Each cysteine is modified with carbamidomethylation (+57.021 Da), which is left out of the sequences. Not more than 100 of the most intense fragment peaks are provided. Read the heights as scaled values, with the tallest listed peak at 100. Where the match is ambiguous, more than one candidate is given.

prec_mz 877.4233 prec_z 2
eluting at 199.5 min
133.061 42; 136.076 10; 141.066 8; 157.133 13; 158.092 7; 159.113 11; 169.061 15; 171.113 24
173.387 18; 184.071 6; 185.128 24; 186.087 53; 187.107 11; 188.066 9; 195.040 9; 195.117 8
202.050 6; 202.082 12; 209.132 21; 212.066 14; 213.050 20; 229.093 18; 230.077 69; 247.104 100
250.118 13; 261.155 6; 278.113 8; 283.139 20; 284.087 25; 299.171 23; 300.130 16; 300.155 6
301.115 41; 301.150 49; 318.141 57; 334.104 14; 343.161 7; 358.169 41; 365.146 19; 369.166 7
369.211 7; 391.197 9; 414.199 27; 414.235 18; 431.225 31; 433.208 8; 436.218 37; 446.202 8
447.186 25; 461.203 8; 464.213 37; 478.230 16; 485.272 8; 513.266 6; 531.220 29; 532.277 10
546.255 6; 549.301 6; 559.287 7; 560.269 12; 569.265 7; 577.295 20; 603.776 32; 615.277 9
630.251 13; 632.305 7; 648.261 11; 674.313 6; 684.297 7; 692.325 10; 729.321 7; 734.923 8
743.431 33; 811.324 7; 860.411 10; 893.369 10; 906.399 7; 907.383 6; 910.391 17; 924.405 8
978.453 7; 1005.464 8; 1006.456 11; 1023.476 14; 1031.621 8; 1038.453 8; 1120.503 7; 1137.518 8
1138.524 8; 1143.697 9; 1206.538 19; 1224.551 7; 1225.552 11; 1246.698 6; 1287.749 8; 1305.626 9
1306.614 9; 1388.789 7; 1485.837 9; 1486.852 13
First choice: VSNYIDW[+31.9898]INSVIANN
Reliability: probable, 90%
Mods: dioxidation on W7
Calculated mass: 1752.8319 Da
Bond coverage: 13 of 14
Precursor neutral mass: 1752.832 Da
Residues the ladder does not order: V1-S2
Matched peaks:
133.061 y1
247.104 y2
318.141 y3
431.225 y4
187.107 b2
301.150 b3
464.213 b4
577.295 b5
692.325 b6
910.391 b7
1023.476 b8
1137.518 b9
1224.551 b10
229.093 y2-H2O
230.077 y2-NH3
300.130 y3-H2O
301.115 y3-NH3
414.199 y4-NH3
513.266 y5-NH3
283.139 b3-H2O
446.202 b4-H2O
447.186 b4-NH3
559.287 b5-H2O
560.269 b5-NH3
674.313 b6-H2O
893.369 b7-NH3
1005.464 b8-H2O
1006.456 b8-NH3
1120.503 b9-NH3
1206.538 b10-H2O
159.113 a2
436.218 a4
549.301 a5
157.133 int. IA-CO
158.092 int. AN-CO
184.071 int. SN-H2O
185.128 int. IA
186.087 int. AN
202.082 int. SN
250.118 int. NY-CO
278.113 int. NY
299.171 int. IAN
334.104 int. DW[+31.9898]
365.146 int. SNY
391.197 int. NYI
414.235 int. INSV
478.230 int. SNYI
136.076 imm(Y)
1138.524 b9 isotope

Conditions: Experimental condition: organism: human gut microbiota; material: fecal microbes (stool). Enzyme used for proteolysis: trypsin. The mass spectrometer used was Orbitrap Fusion, with HCD as the fragmentation method.